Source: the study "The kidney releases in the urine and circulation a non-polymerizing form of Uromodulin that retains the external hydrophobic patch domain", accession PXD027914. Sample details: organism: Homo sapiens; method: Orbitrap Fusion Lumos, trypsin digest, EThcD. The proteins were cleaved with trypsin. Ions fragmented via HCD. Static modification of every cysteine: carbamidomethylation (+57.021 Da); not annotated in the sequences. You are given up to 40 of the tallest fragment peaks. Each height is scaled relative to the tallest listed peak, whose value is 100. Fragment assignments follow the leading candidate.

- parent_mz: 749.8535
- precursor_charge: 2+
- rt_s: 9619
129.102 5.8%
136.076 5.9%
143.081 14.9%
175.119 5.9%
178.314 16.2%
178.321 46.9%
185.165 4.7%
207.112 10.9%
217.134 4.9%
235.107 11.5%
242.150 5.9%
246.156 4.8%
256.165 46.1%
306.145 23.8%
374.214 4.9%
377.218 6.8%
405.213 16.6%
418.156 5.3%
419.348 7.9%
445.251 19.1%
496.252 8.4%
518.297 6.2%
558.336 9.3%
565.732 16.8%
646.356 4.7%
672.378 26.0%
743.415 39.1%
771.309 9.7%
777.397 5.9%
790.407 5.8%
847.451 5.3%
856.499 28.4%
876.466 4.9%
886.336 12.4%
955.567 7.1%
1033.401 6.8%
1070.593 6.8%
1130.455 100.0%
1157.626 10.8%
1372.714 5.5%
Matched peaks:
ion	m/z
y(1)	175.12
y(4)	496.25
y(6)	771.31
y(7)	886.34
y(8)	1033.40
y(9)	1130.46
y(9)(2+)	565.73
b(1)	143.08
b(2)	256.17
Proposed peptide: [+43.0058]-VLIPFDCDSFSR
Confidence: 0.85
Competing matches: something unlisted (confidence 0.15)
Modifications: carbamylation on the N-terminus; Molecular formula: C66H99N17O21S; Bond coverage: 8 of 11; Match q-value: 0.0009; Residues whose order the peaks leave open: C7-D8, S9-S11